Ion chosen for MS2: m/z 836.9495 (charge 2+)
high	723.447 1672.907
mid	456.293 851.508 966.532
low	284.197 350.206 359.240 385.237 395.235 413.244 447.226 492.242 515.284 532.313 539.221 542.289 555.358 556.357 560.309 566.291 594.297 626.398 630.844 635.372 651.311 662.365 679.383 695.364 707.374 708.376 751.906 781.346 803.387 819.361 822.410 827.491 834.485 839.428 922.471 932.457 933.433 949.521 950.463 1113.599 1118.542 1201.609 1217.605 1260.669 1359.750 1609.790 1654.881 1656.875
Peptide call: LGLEFFDQPAVPLAR (very strong)
Molecular formula: C79H121N19O21; Monoisotopic mass: 1671.8984 Da; Precursor mass error: -8.4 ppm; Intensity explained: 85%; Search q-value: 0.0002; From protein: DNA-3-methyladenine glycosylase (MPG, P29372); Location: 86-100; Species: Homo sapiens; Stretches of unproven order: L1-G2, L13-R15
Interpreted peaks: 359.240 [y3], 456.293 [y4], 555.358 [y5], 626.398 [y6], 723.447 [y7], 851.508 [y8], 966.532 [y9], 1113.599 [y10], 1260.669 [y11], 630.844 [y11^2+], 695.364 [y12^2+], 751.906 [y13^2+], 284.197 [b3], 413.244 [b4], 560.309 [b5], 707.374 [b6], 822.410 [b7], 950.463 [b8], 1118.542 [b10], 1217.605 [b11], 834.485 [y8-NH3], 949.521 [y9-NH3], 395.235 [b4-H2O], 542.289 [b5-H2O], 932.457 [b8-H2O], 933.433 [b8-NH3], 532.313 [a5], 679.383 [a6], 922.471 [a8], 1672.907 [parent], 447.226 [int. GLEF]

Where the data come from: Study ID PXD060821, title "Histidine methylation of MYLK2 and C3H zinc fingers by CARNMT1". The study's record names Caenorhabditis elegans and Homo sapiens. Conditions of this sample: strain: Flp-In T-REx 293 (HEK293-derived). Protease for the digest: trypsin. Mass spectrometer: timsTOF Pro.